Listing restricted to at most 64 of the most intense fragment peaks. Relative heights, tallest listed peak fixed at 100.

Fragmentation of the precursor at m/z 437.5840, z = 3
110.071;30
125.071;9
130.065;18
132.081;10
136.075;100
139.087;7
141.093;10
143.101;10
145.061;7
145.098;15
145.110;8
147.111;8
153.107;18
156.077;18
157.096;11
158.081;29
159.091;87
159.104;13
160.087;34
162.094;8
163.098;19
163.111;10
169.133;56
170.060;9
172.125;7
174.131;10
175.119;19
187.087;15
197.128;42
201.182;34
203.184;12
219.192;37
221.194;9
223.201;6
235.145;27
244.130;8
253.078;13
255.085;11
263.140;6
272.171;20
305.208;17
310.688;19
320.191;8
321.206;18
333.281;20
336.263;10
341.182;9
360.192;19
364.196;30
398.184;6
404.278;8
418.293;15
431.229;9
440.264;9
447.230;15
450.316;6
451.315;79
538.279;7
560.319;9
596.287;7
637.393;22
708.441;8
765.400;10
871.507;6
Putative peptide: SGVPVYAWK[+304.2054] (prob. 0.99)
Modifications: an iTRAQ 8-plex tag on K9; Formula: C56[13C]7H95N14[15N]O15; Error: -2.7 ppm; Backbone bonds with an ion: 7 of 8; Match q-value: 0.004; Neutral mass: 1309.730 Da; Residues whose order the peaks leave open: S1-G2
Fragment assignments:
136.075: imm Y
145.061: b(2)
159.091: imm W
244.130: b(3)
310.688: y(2)-NH3^2
341.182: b(4)
360.192: int(PVY)
431.229: int(PVYA)
451.315: y(1)
637.393: y(2)
708.441: y(3)
871.507: y(4)

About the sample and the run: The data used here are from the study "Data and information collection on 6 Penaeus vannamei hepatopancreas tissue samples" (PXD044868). Source species: Penaeus vannamei. Sample conditions: material: hepatopancreas; treatment: white spot syndrome virus infection; time: 12 h post infection. The proteins were cleaved with trypsin. The mass spectrometer was Q Exactive HF.